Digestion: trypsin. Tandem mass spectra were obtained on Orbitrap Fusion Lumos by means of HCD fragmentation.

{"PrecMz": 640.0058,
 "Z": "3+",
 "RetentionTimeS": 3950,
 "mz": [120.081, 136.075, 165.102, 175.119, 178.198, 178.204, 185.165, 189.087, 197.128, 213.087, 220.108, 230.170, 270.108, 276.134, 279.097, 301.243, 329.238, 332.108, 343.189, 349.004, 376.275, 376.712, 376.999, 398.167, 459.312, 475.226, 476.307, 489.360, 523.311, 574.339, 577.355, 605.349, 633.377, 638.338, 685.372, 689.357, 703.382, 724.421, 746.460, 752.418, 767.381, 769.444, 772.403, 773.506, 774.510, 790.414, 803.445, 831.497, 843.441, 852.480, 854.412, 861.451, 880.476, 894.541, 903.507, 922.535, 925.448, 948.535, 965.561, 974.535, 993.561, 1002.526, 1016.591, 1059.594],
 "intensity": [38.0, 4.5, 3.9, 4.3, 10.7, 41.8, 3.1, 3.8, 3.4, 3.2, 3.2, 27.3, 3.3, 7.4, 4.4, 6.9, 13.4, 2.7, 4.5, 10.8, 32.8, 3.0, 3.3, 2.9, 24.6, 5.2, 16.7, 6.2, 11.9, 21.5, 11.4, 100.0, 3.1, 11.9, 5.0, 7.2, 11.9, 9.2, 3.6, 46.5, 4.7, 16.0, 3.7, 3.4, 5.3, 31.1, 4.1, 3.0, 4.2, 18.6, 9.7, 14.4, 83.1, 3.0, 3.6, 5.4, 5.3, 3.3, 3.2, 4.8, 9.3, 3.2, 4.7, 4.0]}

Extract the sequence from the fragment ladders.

Precursor (3+) at m/z 640.0058: neutral mass 1916.996 Da.

y-ion ladder, read starting at the C-terminus, from H2O plus a proton (19.018):
y1 376.275: +357.257 = K(+229.16)
y2 523.311: +147.036 = M(+15.99)
y3 638.338: +115.027 = D
y4 767.381: +129.043 = E
y5 854.412: +87.031 = S
y6 925.448: +71.036 = A
Remaining mass between the last y ion and MH+: 992.55 = residues not identified by this step

b ions read from the N-terminal end; the starting point is a proton (1.007):
b1 329.238: +328.231 = V with the terminal +229.16
b2 476.307: +147.069 = F
b3 605.349: +129.042 = E
b4 752.418: +147.069 = F
b5 880.476: +128.058 = Q
b6 993.561: +113.085 = L/I

Matched peptide: (tmt)-VFEFQLASEDM(ox)K(tmt). Calculated mass: 1916.996 Da. Note that the steps do not separate L from I.

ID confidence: 99%
Fragment annotation: imm F = 120.081 | intact tag = 230.170 | internal FQ = 276.134 | a1 = 301.243 | b1 = 329.238 | internal SED = 332.108 | y1 = 376.275 | y2-CH4SO = 459.312 | b2 = 476.307 | y2 = 523.311 | y3-CH4SO = 574.339 | a3 = 577.355 | b3 = 605.349 | y3 = 638.338 | y4-CH4SO = 703.382 | a4 = 724.421 | b4 = 752.418 | y4 = 767.381 | y5-CH4SO = 790.414 | a5 = 852.480 | y5 = 854.412 | y6-CH4SO = 861.451 | b5 = 880.476 | y6 = 925.448 | a6 = 965.561 | y7-CH4SO = 974.535 | b6 = 993.561